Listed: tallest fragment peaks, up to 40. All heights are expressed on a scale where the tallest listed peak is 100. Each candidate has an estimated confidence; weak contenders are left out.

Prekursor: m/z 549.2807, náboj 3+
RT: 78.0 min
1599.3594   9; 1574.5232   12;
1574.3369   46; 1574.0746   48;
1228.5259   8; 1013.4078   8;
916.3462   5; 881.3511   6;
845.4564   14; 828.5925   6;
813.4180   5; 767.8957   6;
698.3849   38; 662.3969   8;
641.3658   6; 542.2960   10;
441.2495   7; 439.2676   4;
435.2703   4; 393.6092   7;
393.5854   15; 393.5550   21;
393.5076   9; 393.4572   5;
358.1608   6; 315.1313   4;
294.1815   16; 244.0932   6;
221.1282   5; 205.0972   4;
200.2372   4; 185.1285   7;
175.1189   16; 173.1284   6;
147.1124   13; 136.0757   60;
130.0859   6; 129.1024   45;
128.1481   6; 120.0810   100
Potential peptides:
1) IAQDLEMFGVTFFK (very high)
Mods: none
Intensity explained: 45%
Backbone bonds with an ion: 8 of 13
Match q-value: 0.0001
Source protein: Putative merlin/moesin/ezrin/radixin (G4VND1)
Position in protein: 193-206
Taxon: Schistosoma mansoni
Measured neutral mass: 1644.820 Da
Order not shown by the fragments: I1-A2, Q3-M7
Marked peaks:
120.0810  imm. F
129.1024  y1-H2O+
130.0859  y1-NH3+
147.1124  y1+
185.1285  b2+
221.1282  y3++
294.1815  y2+
315.1313  AQD internal
358.1608  DLE internal
441.2495  y3+
542.2960  y4+
641.3658  y5+
698.3849  y6+
845.4564  y7+

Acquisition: Organism: Schistosoma mansoni. Sample conditions: material: esophageal fragment; time: adult, 45 days after mouse infection. Digestion protease: trypsin.